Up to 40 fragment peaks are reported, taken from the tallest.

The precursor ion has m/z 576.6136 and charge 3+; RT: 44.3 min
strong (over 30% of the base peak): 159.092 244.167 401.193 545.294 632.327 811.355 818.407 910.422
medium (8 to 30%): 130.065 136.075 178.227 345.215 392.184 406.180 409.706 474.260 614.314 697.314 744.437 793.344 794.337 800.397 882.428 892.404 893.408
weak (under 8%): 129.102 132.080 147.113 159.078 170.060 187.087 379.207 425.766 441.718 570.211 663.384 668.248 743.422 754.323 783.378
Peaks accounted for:
- 147.11: y1
- 244.17: y2
- 345.22: y3
- 474.26: y4
- 545.29: y5
- 632.33: y6
- 818.41: y7
- 409.71: y7^2
- 800.40: y15^2
- 379.21: b3
- 697.31: b6
- 754.32: b7
- 811.36: b8
- 406.18: b8^2
- 910.42: b9
- 129.10: y1-H2O
- 614.31: y6-H2O
- 401.19: y7-NH3^2
- 793.34: b8-H2O
- 794.34: b8-NH3
- 892.40: b9-H2O
- 893.41: b9-NH3
- 882.43: a9
- 159.08: internal-SA
- 159.09: immonium W
Top candidate: QIHC(+57.02)SAGGVWSAETPK 99%
Elemental formula: C74H114N22O24S
Theoretical neutral mass: 1726.8097 Da
Error: +5.4 ppm
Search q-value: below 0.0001
Residues whose order the peaks leave open: I2-H3, C4-A6

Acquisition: Proteolysis: trypsin. Fragment spectra were generated by HCD and measured on Orbitrap Fusion Lumos.